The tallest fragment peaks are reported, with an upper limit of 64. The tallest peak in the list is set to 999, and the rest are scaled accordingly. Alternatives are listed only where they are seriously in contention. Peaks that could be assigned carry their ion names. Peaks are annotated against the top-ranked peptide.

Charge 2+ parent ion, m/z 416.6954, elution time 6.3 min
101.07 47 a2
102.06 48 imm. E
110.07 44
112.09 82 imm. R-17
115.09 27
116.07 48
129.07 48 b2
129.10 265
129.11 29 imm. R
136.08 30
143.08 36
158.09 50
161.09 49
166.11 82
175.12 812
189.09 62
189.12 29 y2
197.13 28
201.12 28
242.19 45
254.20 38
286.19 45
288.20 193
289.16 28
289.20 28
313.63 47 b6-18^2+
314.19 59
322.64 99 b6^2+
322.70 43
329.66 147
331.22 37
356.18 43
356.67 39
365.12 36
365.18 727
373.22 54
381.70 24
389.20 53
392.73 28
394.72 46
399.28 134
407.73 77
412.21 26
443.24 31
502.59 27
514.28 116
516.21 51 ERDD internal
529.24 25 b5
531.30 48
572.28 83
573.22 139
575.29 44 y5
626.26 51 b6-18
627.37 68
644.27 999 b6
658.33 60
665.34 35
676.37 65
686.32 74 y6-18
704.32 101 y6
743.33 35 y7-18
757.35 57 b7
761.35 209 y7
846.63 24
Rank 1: AGERDDLG - 99%
Molecular formula: C32H53N11O15; Theoretical neutral mass: 831.3723 Da; Share of listed intensity explained: 33%; Organism: Acididesulfobacillus acetoxydans; Order not shown by the fragments: R4-D5

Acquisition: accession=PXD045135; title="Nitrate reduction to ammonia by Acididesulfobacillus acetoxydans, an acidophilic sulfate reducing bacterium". Sampled organism(s): Acididesulfobacillus acetoxydans. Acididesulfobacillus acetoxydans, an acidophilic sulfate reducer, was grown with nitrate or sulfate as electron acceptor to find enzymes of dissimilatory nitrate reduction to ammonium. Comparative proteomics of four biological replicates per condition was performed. The sample: strain: DSM 29876; material: cells; medium: anoxic basal medium with glycerol and yeast extract; time: mid-exponential phase; treatment: sulfate as electron acceptor (20 mM sulfate). Protease for the digest: trypsin. Mass spectrometer Orbitrap Exploris 480, fragmentation HCD.